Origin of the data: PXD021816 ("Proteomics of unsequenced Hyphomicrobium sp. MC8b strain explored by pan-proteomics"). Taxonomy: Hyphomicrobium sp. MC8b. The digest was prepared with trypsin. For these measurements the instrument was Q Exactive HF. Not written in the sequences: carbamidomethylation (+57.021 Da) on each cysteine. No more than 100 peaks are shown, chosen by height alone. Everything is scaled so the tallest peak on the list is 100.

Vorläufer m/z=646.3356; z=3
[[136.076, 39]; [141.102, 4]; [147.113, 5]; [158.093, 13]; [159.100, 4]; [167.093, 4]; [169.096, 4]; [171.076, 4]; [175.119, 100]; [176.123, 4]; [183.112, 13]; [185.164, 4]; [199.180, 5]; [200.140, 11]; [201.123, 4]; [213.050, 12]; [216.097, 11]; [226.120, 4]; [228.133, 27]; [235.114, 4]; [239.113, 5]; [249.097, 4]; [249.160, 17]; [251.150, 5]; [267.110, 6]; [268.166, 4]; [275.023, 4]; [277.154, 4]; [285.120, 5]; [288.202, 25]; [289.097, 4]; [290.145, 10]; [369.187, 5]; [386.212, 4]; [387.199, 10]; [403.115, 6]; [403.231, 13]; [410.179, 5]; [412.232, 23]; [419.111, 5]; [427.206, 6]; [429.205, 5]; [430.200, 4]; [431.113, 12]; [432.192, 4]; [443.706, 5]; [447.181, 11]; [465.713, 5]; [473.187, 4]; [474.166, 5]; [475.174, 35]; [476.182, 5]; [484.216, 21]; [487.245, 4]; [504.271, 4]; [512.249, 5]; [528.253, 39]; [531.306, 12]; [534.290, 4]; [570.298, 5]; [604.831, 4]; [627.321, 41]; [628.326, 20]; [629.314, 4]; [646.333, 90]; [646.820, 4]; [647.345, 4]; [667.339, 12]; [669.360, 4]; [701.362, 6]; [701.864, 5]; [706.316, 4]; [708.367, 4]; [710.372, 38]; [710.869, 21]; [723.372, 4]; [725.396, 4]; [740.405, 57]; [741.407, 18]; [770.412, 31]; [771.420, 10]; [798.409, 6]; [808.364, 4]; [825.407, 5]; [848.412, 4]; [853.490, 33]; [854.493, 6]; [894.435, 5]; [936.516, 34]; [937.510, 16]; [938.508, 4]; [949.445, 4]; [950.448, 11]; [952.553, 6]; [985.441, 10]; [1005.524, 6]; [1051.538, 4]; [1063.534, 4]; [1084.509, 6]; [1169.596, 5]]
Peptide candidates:
* YLKEYAGCVILVTHDR, very strong, 99%
Mods: only the fixed ones | Formula: C87H137N23O25S | Theoretical neutral mass: 1935.9877 Da | Mass error: -1.4 ppm | Bond coverage: 12 of 15 | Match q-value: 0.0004 | Source protein: Energy-dependent translational throttle protein EttA (ettA, N0B6I2) | Protein positions: 200-215 | Measured neutral mass: 1935.985 Da
Matched peaks:
175.12,y1
290.15,y2
427.21,y3
528.25,y4
627.32,y5
740.41,y6
853.49,y7
952.55,y8
1169.60,y10
277.15,b2
534.29,b4
825.41,b7
985.44,b8
1084.51,b9
158.09,y1-NH3
410.18,y3-NH3
723.37,y6-NH3
484.22,b8-H2O(2+)
249.16,a2
646.33,p(3+)
183.11,VT-H2O internal
201.12,VT internal
239.11,TH internal
289.10,AGC internal
136.08,Y immonium
176.12,y1+i
628.33,y5+i
741.41,y6+i
854.49,y7+i